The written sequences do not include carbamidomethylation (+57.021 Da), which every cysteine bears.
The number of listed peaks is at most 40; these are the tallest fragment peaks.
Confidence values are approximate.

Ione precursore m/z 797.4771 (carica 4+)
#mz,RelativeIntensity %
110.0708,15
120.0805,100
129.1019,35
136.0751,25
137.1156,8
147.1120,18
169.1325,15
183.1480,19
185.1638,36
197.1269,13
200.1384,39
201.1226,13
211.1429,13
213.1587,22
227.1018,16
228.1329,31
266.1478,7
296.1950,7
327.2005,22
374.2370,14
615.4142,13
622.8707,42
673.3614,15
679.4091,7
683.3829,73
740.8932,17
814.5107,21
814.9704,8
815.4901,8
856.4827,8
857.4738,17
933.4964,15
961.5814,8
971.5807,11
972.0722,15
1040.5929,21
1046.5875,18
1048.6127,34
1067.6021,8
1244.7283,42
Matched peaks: 110.0708: immonium H; 120.0805: immonium F; 129.1019: y1-H2O; 147.1120: y1; 169.1325: int. PV-CO; 183.1480: int. LP-CO; 185.1638: a2; 197.1269: int. PV; 200.1384: int. NL-CO; 201.1226: int. VT; 211.1429: int. LP; 213.1587: b2; 228.1329: int. NL; 327.2005: b3; 374.2370: y3; 615.4142: y5; 622.8707: y11^2+; 679.4091: y12^2+; 814.5107: y7; 814.9704: b14^2+; 961.5814: y8; 971.5807: b17^2+; 1046.5875: b9; 1048.6127: y9; 1244.7283: y11
Matches:
  LVNLQHLDLLNNKLVTLPVSFAQLKNLK isolated at M+1 [90%]
Monoisotopic mass: 3184.8700 Da
Share of listed intensity explained: 70%
Bond coverage: 12 of 27
From protein: Leucine-rich repeat-containing protein 59 (LRRC59, Q96AG4)
Species: Homo sapiens
Neutral mass: 3185.879 Da (M+1 peak)
Order not shown by the fragments: L1-V2, L4-L9, L10-L14, V15-T16, P18-V19, A22-Q23, L24-K25, N26-L27

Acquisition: Taxonomy: Homo sapiens. Conditions of this sample: material: primary proximal tubular epithelial cells; method: SILAC spike-in (heavy reference), Q Exactive. MS2 fragmentation method: HCD.